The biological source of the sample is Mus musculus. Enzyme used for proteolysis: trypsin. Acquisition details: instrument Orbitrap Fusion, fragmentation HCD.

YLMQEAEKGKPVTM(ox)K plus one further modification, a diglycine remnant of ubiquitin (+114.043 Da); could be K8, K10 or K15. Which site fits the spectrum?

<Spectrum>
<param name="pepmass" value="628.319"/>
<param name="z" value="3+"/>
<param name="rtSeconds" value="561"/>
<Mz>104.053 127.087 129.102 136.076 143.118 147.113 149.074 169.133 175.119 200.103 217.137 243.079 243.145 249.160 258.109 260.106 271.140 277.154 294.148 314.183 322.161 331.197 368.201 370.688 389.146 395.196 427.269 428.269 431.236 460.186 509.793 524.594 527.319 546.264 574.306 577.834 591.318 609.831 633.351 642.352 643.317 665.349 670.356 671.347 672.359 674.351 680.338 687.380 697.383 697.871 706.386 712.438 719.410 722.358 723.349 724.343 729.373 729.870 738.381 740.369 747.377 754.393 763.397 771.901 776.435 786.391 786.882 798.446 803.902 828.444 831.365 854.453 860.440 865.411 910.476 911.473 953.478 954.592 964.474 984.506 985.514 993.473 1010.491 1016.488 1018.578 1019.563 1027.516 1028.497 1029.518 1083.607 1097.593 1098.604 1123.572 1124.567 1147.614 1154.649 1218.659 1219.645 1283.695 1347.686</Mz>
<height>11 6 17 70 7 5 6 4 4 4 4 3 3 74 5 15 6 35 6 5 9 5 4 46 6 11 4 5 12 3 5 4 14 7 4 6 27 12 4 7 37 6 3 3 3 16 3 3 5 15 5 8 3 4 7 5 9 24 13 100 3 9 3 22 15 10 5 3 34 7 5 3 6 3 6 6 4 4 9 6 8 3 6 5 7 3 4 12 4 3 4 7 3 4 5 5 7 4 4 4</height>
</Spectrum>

Evidence: y6 at 719.410 and y7 at 776.435. Fits K8. Does not fit K10. A modification at K8 accounts for y3 at 395.196, y5 at 591.318 and y7 at 776.435, whereas one at K15 does not. The peptide is YLMQEAEK(gg)GKPVTM(ox)K; the site is K8.

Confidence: 99%
Peaks accounted for: y1 = 147.113; y2 = 294.148; y3 = 395.196; y5 = 591.318; y6 = 719.410; y7 = 776.435; y8 = 1018.578; y8++ = 509.793; y9 = 1147.614; y9++ = 574.306; y10 = 1218.659; y10++ = 609.831; y11 = 1347.686; y11++ = 674.351; y12++ = 738.381; y13++ = 803.902; y14++ = 860.440; b2 = 277.154; y1-H2O = 129.102; y3-CH4SO = 331.197; y5-CH4SO = 527.319; y7-CH4SO = 712.438; y10-CH4SO = 1154.649; y10-CH4SO++ = 577.834; y11-CH4SO = 1283.695; y11-CH4SO++ = 642.352; y11-H2O++ = 665.349; y12-CH4SO++ = 706.386; y12-H2O++ = 729.373; y12-NH3++ = 729.870; y13-CH4SO++ = 771.901; y14-CH4SO++ = 828.444; b13-H2O++ = 786.391; b13-NH3++ = 786.882; a2 = 249.160; int(QE) = 258.109; int(MQ) = 260.106; int(MQE) = 389.146; int(MQEA) = 460.186; immonium M = 104.053; immonium Y = 136.076